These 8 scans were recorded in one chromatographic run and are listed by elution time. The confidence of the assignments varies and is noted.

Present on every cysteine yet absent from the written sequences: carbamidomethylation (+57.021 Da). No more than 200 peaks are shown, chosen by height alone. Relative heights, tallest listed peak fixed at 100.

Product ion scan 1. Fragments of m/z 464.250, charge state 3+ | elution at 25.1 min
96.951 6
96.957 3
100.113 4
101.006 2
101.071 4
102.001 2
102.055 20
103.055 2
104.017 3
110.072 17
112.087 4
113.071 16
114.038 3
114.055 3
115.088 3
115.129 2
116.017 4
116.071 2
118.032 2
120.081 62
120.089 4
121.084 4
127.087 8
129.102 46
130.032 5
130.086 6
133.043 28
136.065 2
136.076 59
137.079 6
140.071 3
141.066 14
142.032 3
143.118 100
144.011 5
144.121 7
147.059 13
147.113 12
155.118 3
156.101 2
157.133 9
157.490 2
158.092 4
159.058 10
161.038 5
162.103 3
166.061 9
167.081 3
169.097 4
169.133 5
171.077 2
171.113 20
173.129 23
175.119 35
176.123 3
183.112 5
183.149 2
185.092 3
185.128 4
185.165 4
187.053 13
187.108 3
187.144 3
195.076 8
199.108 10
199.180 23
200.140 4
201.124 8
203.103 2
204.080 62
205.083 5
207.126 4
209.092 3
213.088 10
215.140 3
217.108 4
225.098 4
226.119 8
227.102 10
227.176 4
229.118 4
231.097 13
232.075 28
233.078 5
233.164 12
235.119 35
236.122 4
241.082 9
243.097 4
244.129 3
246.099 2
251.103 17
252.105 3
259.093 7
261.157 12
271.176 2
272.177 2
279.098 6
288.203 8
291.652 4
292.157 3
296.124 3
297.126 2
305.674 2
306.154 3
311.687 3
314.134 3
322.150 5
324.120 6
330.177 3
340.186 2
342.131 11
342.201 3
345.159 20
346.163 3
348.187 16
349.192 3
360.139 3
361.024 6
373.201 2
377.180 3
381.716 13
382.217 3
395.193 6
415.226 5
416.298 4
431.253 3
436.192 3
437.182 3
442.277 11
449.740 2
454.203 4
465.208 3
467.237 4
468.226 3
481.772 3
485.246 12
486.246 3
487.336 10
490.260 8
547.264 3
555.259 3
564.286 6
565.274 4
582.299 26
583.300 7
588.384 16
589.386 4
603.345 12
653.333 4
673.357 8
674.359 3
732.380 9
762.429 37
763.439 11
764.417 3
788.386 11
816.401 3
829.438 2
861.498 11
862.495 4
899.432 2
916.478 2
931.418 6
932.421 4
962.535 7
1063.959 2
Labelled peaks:
y1 +R 175.119
y2 +L 288.203
y3 +K 416.298
y4 +A 487.336
y5 +T 588.384
y7 +IC 861.498
y7^2+ 431.253
y8^2+ +T 481.772
b2 +GL 171.113
y1-NH3 158.092
y2-NH3 271.176
y3-NH3^2+ 200.140
a2 143.118
imm(E) 102.055
imm(R-NH3) 112.087
imm(C(cam)) 133.043
a2 M+1 144.121
y1 M+1 176.123
y5 M+1 589.386
y7 M+1 862.495
What it could be:
1) GLEETICTAKLR (prob. 95%)
Monoisotopic mass: 1389.7286 Da
Share of listed intensity explained: 20%
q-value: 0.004

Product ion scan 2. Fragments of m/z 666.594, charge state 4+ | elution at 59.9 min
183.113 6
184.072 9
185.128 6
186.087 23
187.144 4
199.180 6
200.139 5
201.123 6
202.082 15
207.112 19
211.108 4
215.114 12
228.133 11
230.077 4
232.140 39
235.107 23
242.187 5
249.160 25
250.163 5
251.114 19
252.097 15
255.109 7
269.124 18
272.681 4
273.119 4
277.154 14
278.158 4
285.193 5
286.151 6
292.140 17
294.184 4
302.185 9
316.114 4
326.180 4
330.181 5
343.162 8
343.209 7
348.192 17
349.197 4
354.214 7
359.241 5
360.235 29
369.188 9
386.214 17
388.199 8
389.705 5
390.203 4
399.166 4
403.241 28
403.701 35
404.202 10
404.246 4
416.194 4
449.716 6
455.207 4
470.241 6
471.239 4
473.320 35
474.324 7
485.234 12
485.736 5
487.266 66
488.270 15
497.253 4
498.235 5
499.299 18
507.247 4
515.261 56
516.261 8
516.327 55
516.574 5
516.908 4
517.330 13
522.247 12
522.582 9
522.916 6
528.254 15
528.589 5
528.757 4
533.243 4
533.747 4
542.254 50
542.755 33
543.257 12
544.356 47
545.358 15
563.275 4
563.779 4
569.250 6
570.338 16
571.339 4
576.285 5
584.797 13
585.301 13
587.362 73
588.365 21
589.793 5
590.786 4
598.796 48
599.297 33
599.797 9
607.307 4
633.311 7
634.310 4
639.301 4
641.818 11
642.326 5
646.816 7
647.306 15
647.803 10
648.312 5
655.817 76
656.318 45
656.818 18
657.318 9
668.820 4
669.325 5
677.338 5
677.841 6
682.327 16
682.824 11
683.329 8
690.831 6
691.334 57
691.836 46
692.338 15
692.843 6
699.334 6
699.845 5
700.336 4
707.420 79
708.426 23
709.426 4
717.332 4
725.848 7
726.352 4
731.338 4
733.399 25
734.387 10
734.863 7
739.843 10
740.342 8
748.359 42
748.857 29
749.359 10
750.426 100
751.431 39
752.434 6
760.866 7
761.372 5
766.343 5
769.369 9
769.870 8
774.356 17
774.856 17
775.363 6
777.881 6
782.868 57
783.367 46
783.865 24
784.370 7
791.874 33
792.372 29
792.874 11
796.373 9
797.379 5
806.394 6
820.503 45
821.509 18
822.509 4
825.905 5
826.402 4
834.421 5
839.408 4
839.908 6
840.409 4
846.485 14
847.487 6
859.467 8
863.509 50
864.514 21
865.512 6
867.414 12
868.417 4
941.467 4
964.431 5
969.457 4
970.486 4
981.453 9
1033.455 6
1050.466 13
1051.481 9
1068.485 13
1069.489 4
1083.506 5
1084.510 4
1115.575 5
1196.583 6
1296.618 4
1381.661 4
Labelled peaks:
y3 +GKR 360.235
y4 +I 473.320
y5 +N 587.362
y5^2+ 294.184
b9^2+ 528.254
b10^2+ +A 563.779
y3-NH3 343.209
y5-NH3 570.338
b2-H2O 211.108
a2 201.123
y4 M+1 474.324
b9^2+ M+1 528.757
y5-NH3 M+1 571.339
y5 M+1 588.365
What it could be:
1) VELYQGLHDALHVGETNAENIGKR (prob. 30%)
2) NIAASADATVIVVGANLLIEAESLDR plus a calcium ion in place of two protons (+37.947 Da), site not determined (prob. 15%)
3) anything else (prob. 55%)

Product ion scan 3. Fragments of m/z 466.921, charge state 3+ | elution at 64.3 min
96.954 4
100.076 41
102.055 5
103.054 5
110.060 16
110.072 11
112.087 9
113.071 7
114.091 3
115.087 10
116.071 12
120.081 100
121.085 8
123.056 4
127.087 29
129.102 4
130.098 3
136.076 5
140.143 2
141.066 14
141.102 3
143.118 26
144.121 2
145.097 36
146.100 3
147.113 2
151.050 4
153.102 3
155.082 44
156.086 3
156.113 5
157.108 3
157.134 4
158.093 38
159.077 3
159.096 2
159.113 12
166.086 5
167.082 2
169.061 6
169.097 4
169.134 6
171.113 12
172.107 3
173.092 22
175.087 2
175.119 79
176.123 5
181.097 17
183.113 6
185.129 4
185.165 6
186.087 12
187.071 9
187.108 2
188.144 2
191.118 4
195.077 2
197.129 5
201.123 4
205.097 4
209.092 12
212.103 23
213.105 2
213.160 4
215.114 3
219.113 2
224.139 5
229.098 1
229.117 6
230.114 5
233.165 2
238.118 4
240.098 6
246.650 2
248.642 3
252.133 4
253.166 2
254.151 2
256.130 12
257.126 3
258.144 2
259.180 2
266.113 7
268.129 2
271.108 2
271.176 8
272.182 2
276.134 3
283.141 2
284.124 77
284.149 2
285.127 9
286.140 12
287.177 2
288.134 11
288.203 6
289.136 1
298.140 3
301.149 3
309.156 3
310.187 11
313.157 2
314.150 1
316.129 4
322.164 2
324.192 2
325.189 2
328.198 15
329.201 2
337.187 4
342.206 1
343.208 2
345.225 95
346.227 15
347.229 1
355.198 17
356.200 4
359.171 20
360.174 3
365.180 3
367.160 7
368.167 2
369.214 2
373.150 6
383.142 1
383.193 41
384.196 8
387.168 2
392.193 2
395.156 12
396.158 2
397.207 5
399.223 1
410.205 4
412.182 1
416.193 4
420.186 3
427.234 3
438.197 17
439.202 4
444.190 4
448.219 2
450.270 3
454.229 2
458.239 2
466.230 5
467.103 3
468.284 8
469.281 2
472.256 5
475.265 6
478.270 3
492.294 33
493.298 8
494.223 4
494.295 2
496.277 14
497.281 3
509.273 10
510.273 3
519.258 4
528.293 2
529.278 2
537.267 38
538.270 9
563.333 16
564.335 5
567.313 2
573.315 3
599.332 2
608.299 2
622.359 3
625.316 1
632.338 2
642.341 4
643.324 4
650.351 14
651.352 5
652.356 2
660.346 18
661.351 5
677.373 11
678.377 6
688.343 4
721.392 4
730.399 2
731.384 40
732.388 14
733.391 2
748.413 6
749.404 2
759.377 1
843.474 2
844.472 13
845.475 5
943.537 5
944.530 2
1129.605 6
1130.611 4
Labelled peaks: no assignments
What it could be: unknown

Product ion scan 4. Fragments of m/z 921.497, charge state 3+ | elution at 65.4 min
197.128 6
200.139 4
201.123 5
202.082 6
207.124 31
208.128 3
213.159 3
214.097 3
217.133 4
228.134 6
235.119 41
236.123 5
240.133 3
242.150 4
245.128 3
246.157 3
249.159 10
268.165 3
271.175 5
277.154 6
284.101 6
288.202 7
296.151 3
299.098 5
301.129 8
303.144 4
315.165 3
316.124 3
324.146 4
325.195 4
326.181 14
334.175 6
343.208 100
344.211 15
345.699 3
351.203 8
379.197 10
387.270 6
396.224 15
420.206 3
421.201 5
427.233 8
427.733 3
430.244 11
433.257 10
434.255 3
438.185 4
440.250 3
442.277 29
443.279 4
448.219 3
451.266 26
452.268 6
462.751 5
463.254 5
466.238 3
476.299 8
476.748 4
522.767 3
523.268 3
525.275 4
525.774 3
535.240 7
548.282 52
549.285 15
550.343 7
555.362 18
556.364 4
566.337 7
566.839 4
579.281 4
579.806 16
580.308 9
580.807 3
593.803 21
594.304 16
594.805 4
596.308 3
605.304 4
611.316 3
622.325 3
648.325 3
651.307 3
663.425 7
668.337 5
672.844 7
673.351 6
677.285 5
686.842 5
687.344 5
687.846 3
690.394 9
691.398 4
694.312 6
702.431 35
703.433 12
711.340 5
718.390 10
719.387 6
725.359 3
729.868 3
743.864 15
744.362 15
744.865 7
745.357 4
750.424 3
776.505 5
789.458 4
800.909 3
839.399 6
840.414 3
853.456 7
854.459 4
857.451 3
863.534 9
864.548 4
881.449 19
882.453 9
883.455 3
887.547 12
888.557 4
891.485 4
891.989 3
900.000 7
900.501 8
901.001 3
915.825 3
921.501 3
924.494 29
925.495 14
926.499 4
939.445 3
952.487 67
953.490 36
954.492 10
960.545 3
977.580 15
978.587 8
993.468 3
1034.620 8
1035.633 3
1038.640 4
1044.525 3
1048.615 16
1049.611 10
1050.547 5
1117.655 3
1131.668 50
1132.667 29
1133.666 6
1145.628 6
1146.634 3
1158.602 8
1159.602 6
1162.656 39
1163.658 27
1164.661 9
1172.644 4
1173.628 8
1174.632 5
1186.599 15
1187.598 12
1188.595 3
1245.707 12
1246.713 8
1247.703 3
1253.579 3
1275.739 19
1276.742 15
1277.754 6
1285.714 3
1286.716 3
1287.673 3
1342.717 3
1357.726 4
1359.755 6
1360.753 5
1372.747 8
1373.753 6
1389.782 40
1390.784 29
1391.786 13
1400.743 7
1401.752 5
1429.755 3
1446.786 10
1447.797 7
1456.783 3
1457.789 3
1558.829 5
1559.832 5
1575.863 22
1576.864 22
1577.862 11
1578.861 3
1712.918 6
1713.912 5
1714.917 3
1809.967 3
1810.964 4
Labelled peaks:
y2 +IR 288.202
y3 +V 387.270
y5 +LY 663.425
y6 +L 776.505
y7 +S 863.534
y8 +N 977.580
y9 +A 1048.615
y10 +N 1162.656
y11 +I 1275.739
y12 +N 1389.782
y13 +W 1575.863
y14 +H 1712.918
y15 +P 1809.967
b2 +LY 277.154
b3 +R 433.257
b3^2+ 217.133
b4 +N[Deamidated] 548.282
b5 +G 605.304
b6 +I 718.390
b7 +Y 881.449
b8 +A 952.487
b8^2+ 476.748
b9^2+ +P 525.275
b10 +H 1186.599
b10^2+ 593.803
b11^2+ +W 686.842
b12^2+ +N 743.864
y2-NH3 271.175
y8-NH3 960.545
y10-NH3 1145.628
y12-NH3 1372.747
y13-NH3 1558.829
a2 249.159
a6 690.394
a7 853.456
a8 924.494
a10 1158.602
internal NSL 315.165
internal GIY 334.175
internal PHW 421.201
internal HWN 438.185
internal PHWN 535.240
internal PHWNI 648.325
b9^2+ M+1 525.774
b4 M+1 549.285
b10^2+ M+1 594.304
b10^2+ M+2 594.805
b11^2+ M+1 687.344
b11^2+ M+2 687.846
a6 M+1 691.398
b6 M+1 719.387
b12^2+ M+1 744.362
b12^2+ M+2 744.865
a7 M+1 854.459
b7 M+1 882.453
b7 M+2 883.455
a8 M+1 925.495
a8 M+2 926.499
b8 M+1 953.490
b8 M+2 954.492
y8 M+1 978.587
y9 M+1 1049.611
y10-NH3 M+1 1146.634
a10 M+1 1159.602
y10 M+1 1163.658
y10 M+2 1164.661
b10 M+1 1187.598
b10 M+2 1188.595
y11 M+1 1276.742
y11 M+2 1277.754
y12-NH3 M+1 1373.753
y12 M+1 1390.784
y12 M+2 1391.786
y13-NH3 M+1 1559.832
y13 M+1 1576.864
y13 M+2 1577.862
y13 M+3 1578.861
y14 M+1 1713.912
y14 M+2 1714.917
y15 M+1 1810.964
What it could be:
1) LYRN[Deamidated]GIYAPHWNINANSLLYVIR isolated at M+1 (prob. 90%)
Monoisotopic mass: 2760.4500 Da
Share of listed intensity explained: 49%

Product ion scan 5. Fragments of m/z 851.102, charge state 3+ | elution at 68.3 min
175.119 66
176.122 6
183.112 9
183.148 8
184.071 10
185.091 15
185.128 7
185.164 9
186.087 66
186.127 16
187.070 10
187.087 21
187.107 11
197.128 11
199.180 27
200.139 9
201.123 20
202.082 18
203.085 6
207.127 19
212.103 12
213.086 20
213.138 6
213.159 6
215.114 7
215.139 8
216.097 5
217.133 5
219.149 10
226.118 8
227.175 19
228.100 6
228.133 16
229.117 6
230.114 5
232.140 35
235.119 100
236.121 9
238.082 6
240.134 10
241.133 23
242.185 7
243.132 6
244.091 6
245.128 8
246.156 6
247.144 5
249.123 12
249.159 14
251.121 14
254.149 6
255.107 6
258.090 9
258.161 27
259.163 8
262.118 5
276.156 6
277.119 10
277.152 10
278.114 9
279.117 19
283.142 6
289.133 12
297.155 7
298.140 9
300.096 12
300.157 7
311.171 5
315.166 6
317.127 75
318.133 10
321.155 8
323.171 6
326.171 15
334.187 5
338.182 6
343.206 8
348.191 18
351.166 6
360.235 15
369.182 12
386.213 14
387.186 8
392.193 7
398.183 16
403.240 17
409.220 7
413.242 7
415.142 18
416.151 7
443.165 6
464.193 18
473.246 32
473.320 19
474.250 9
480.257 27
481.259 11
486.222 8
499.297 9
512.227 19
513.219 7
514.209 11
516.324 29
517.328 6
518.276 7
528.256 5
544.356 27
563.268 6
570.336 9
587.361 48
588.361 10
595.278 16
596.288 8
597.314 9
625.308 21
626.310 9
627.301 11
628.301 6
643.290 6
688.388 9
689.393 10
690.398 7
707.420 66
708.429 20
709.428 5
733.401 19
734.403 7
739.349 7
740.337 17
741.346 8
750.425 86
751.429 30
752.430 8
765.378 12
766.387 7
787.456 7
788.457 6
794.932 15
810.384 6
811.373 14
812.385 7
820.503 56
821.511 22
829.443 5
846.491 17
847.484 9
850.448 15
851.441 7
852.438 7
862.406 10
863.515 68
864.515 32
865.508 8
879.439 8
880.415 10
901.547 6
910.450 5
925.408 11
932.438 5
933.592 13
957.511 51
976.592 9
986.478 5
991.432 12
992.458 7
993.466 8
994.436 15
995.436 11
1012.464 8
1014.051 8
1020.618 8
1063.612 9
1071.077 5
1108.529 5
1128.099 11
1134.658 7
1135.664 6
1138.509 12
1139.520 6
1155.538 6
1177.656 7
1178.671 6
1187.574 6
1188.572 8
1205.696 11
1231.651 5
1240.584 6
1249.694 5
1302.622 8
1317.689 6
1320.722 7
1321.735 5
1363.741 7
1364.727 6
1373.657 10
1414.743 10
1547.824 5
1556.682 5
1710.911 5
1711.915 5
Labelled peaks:
y1 +R 175.119
y2 +G 232.140
y3 +K[Carbamyl] 403.240
y4 +L 516.324
y5 +A 587.361
y6 +Y 750.425
y7 +L 863.515
b2 +NA 186.087
b3 +M 317.127
b4 +F 464.193
b5 +V 563.268
y2-NH3 215.114
y3-NH3 386.213
y4-NH3 499.297
y5-NH3 570.336
y6-NH3 733.401
b7-H2O^2+ 398.183
a3 289.133
internal LYA 348.191
internal HYNL 528.256
y1 M+1 176.122
b3 M+1 318.133
y4 M+1 517.328
y5 M+1 588.361
y6-NH3 M+1 734.403
y6 M+1 751.429
y6 M+2 752.430
y7 M+1 864.515
What it could be:
1) NAMFVP[Oxidation]HYNLNANSVLYALK[Carbamyl]GR (prob. 25%)
2) NAMFVPH[Oxidation]YNLNANSVLYALK[Carbamyl]GR (prob. 15%)
3) anything else (prob. 60%)

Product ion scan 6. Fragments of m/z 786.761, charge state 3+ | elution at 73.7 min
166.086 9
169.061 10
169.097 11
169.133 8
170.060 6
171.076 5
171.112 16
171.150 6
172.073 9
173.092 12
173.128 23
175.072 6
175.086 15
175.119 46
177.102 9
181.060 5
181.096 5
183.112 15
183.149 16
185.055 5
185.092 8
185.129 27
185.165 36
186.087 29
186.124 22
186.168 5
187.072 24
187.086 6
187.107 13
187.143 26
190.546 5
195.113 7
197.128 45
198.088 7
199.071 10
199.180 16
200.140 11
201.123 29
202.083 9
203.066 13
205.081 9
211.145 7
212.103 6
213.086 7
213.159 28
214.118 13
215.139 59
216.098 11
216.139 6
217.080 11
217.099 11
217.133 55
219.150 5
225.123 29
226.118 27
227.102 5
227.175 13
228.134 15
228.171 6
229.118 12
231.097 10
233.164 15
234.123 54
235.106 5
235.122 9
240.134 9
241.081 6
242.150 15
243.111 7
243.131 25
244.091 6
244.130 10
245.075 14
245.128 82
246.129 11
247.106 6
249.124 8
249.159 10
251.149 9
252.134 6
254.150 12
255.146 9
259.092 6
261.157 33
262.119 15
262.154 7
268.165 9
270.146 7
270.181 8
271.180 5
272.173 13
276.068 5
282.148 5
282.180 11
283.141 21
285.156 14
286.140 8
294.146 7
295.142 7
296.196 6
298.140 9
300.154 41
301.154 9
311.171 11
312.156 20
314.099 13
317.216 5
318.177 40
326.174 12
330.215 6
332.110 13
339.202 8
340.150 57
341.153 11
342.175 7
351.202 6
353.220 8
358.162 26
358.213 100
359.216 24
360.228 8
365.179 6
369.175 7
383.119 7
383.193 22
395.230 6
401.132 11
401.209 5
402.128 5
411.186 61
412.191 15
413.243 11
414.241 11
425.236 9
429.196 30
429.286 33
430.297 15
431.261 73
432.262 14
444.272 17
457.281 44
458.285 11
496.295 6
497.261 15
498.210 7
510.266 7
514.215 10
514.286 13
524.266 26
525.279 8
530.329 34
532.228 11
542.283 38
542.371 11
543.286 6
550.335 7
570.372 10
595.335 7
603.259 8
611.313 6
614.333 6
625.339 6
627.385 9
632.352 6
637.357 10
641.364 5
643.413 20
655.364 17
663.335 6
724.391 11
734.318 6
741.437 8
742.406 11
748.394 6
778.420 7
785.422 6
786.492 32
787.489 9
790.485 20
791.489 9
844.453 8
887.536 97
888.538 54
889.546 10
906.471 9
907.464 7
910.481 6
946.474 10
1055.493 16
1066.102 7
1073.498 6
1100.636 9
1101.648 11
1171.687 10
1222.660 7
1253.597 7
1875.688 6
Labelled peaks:
y2 +NK 261.157
y3 +G 318.177
y4 +L 431.261
y5 +V 530.329
y6 +L 643.413
y7 +F 790.485
y8 +P 887.536
y8^2+ 444.272
y10 +NV 1100.636
y11 +A 1171.687
b2 +EL 243.131
b3 +D 358.162
b4 +A 429.196
b5 +L 542.283
b6 +L 655.364
b7 +S 742.406
b10 +DES 1073.498
y2-NH3 244.130
y3-NH3 301.154
y4-NH3 414.241
b2-H2O 225.123
b3-H2O 340.150
b4-H2O 411.186
b5-H2O 524.266
b6-H2O 637.357
b7-H2O 724.391
b10-H2O 1055.493
a2 215.139
a5 514.286
internal VLG 270.181
internal ANV 285.156
internal LDA 300.154
internal NVP 311.171
internal SDE-H2O 314.099
internal SDE 332.110
internal PFL 358.213
internal FLV 360.228
internal LDAL 413.243
internal VPFL 457.281
internal PFLVLG 627.385
b3-H2O M+1 341.153
internal PFL M+1 359.216
b4-H2O M+1 412.191
y4 M+1 432.262
internal VPFL M+1 458.285
b5 M+1 543.286
y7 M+1 791.489
y8 M+1 888.538
y8 M+2 889.546
y10 M+1 1101.648
What it could be:
1) ELDALLSDESLANVPFLVLGNK isolated at M+1 (prob. 99%)
Monoisotopic mass: 2356.2526 Da
Share of listed intensity explained: 42%
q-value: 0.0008

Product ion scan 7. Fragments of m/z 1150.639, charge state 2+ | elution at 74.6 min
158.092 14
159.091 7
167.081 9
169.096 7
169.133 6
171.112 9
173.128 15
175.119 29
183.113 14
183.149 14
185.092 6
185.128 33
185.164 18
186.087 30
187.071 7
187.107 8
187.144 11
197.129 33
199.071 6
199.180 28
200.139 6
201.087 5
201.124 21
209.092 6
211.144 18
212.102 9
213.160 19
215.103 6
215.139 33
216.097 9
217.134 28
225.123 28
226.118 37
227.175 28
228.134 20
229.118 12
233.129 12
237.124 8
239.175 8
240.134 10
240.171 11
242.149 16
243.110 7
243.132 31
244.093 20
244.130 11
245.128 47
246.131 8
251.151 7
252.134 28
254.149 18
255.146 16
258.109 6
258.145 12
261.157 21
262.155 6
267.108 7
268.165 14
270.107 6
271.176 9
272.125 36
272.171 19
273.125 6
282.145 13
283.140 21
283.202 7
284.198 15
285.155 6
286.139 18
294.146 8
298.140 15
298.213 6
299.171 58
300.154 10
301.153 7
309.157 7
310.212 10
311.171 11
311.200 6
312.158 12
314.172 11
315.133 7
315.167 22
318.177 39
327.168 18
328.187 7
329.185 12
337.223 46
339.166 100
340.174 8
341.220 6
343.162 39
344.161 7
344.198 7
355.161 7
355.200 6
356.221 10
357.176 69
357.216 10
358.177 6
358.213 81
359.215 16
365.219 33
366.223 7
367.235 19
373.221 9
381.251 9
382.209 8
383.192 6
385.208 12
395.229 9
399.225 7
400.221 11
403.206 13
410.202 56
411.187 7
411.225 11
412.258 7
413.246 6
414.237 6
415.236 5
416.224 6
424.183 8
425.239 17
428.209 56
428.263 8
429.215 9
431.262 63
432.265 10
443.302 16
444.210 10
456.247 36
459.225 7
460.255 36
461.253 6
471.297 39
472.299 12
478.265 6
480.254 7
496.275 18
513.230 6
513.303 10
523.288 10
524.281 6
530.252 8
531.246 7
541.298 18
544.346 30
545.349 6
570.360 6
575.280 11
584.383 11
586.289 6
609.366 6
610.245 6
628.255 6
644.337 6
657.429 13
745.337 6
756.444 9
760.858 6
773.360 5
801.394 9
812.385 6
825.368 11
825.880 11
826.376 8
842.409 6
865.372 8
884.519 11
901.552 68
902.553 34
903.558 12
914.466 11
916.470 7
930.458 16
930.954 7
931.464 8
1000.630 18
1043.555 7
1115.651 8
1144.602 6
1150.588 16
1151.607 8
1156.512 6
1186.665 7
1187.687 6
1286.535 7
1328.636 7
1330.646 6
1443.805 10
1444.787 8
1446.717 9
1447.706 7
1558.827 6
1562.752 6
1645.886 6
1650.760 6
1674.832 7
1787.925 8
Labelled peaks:
y2 +NK 261.157
y3 +G 318.177
y4 +L 431.262
y5 +I 544.346
y6 +L 657.429
y8 +PF 901.552
y9 +V 1000.630
y10 +D 1115.651
y14 1443.805
y16 +SD 1645.886
b2 +EL 243.132
b3 +N 357.176
b4 +A 428.209
b5 +L 541.298
y2-NH3 244.130
y3-NH3 301.153
y4-NH3 414.237
y8-NH3 884.519
b2-H2O 225.123
b3-H2O 339.166
b4-H2O 410.202
b4-NH3 411.187
b5-H2O 523.288
a2 215.139
a3 329.185
a4 400.221
a5 513.303
internal GSL-H2O 240.134
internal GSL 258.145
internal ILG 284.198
internal LGN 285.155
internal ADV 286.139
internal ALL 298.213
internal LNA 299.171
internal LAD 300.154
internal DVP 312.158
internal VPF 344.198
internal PFL 358.213
internal ADVP 383.192
internal LADV 399.225
internal LNAL 412.258
internal DVPF 459.225
internal PFLI 471.297
internal PFLIL 584.383
b3 M+1 358.177
internal PFL M+1 359.215
b4 M+1 429.215
y4 M+1 432.265
internal PFLI M+1 472.299
y5 M+1 545.349
y8 M+1 902.553
y8 M+2 903.558
What it could be:
1) ELNALLSDGSLADVPFLILGNK isolated at M+1 (prob. 90%)
Monoisotopic mass: 2298.2471 Da
Share of listed intensity explained: 39%
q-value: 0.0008

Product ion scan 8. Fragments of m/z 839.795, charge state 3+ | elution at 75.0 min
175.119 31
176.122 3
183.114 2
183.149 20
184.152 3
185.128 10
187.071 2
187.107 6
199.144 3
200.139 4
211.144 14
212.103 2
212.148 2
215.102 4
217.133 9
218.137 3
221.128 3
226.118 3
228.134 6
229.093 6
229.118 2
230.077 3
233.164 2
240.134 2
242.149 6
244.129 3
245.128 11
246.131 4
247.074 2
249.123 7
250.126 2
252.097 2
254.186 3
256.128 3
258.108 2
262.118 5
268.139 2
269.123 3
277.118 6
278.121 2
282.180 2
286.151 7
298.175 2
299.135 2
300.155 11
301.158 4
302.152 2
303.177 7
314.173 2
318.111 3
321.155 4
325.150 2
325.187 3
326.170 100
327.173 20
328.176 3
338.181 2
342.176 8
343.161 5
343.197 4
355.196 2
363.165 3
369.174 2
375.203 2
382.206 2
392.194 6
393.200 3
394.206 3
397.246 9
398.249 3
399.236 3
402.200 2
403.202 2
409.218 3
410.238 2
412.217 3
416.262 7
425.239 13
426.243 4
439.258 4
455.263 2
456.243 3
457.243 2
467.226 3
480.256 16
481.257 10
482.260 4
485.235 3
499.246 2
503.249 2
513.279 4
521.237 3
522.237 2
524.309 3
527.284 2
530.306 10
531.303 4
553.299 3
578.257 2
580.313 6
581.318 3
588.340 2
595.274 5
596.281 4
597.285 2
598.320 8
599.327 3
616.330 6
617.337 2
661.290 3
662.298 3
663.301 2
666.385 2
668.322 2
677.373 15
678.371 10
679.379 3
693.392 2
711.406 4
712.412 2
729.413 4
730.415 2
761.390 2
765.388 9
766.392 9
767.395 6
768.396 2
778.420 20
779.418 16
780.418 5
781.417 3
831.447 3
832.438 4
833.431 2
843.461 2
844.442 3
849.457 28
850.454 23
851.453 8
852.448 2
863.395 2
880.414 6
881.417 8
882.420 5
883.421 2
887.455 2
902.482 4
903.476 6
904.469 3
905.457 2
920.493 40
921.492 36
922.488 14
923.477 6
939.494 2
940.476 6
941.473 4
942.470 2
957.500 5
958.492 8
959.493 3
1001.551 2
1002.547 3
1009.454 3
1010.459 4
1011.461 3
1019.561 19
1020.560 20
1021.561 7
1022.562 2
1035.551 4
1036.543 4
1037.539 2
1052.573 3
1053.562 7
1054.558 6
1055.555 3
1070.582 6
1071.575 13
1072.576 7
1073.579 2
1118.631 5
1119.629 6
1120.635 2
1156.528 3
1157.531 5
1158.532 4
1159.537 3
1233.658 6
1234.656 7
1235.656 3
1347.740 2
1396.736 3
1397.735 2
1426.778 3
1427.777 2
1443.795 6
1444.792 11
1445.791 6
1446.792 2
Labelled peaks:
y1 +R 175.119
y9 1020.560
y10 +V 1119.629
y11 +D 1234.656
y12 +L 1347.740
y13 +P 1444.792
b2 +LA 185.128
b3 +G 242.149
b4 +T 343.197
b7 +SSV 616.330
b8 +I 729.413
b9 +N 843.461
b10 +D 958.492
b11 +L 1071.575
b14 +PLD 1396.736
y2-H2O 286.151
y3-H2O 399.236
y4-H2O 513.279
y6-H2O 761.390
y7-H2O 832.438
y8-H2O 903.476
y9-H2O 1002.547
y13-H2O 1426.778
b4-H2O 325.187
b5-H2O 412.217
b6-H2O 499.246
b7-H2O 598.320
b8-H2O 711.406
b10-H2O 940.476
b11-H2O 1053.562
a7 588.340
parent-NH3^3+ 833.431
internal AAT-H2O 226.118
internal AAT 244.129
internal DVV 314.173
internal DLP 326.170
internal IND 343.161
internal TFN 363.165
internal FNL 375.203
internal PLDV 425.239
internal DLPL 439.258
internal INDL 456.243
internal PLDVV 524.309
y1 M+1 176.122
internal DLP M+1 327.173
internal DLP M+2 328.176
internal PLDV M+1 426.243
b7-H2O M+1 599.327
b7 M+1 617.337
b8-H2O M+1 712.412
b8 M+1 730.415
b10-H2O M+1 941.473
b10-H2O M+2 942.470
b10 M+1 959.493
y9 M+1 1021.561
y9 M+2 1022.562
b11-H2O M+1 1054.558
b11-H2O M+2 1055.555
b11 M+1 1072.576
b11 M+2 1073.579
y10 M+1 1120.635
y11 M+1 1235.656
b14 M+1 1397.735
y13-H2O M+1 1427.777
y13 M+1 1445.791
y13 M+2 1446.792
What it could be:
1) LAGTSSVINDLPLDVVAATFNLER isolated at M+2 (prob. 90%)
Monoisotopic mass: 2514.3330 Da
Share of listed intensity explained: 37%
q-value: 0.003

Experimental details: Proteins were digested with trypsin. The fragments were produced by HCD.